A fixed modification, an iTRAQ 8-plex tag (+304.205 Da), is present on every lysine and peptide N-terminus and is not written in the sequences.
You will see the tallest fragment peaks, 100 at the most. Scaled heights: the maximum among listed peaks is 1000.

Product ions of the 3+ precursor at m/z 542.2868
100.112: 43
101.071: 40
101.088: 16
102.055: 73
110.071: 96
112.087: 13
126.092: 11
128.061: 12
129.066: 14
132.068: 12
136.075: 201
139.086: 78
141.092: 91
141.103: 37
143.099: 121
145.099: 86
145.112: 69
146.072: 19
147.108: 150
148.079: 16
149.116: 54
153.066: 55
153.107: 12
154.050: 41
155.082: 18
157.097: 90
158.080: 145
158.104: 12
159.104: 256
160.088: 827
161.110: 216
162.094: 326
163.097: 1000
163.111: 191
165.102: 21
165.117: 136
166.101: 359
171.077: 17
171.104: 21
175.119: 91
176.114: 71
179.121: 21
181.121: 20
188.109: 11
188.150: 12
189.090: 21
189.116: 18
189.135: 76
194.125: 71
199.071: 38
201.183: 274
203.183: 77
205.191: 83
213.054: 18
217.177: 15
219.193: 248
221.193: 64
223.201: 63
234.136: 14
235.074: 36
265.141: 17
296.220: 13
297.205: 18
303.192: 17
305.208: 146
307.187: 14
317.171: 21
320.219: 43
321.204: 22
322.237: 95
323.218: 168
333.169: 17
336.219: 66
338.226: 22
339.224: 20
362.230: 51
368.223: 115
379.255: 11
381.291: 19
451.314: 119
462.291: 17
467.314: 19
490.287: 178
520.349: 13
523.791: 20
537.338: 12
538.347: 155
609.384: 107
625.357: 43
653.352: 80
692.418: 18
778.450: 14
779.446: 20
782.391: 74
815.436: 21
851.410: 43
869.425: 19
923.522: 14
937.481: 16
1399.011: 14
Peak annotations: [(451.314, "y1 +K"), (538.347, "y2 +S"), (609.384, "y3 +A"), (362.230, "b1 +G"), (490.287, "b2 +Q"), (653.352, "b3 +Y"), (782.391, "b4 +E"), (869.425, "b5 +S"), (692.418, "y4-64"), (779.446, "y5-64"), (851.410, "b5-18"), (462.291, "a2"), (625.357, "a3"), (101.071, "immonium Q"), (102.055, "immonium E"), (136.075, "immonium Y"), (305.208, "whole tag")]
Match: GQYESM[Oxidation]ASK [90%]
Elemental formula: C55[13C]14H113N17[15N]2O23S
Calculated mass: 1623.8388 Da
Mass error: -0.1 ppm
Matched intensity: 17%
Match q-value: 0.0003
Source protein: Internexin neuronal intermediate filament protein, alpha b (A0A3Q1F529)
Residues: 264-272
Taxon: Acanthochromis polyacanthus
Stretches of unproven order: none

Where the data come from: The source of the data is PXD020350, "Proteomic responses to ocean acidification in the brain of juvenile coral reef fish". The sample under study is from Acanthochromis polyacanthus. The sample: material: whole brain; time: juvenile, 5 weeks old; extract: protein, tryptic peptides, SCX fractionated; mixed channels: control and elevated CO2 (short-term, long-term, inter-generational) for sensitive and tolerant parental phenotypes. The digest was prepared with trypsin. What were the spectra measured on? Q Exactive HF.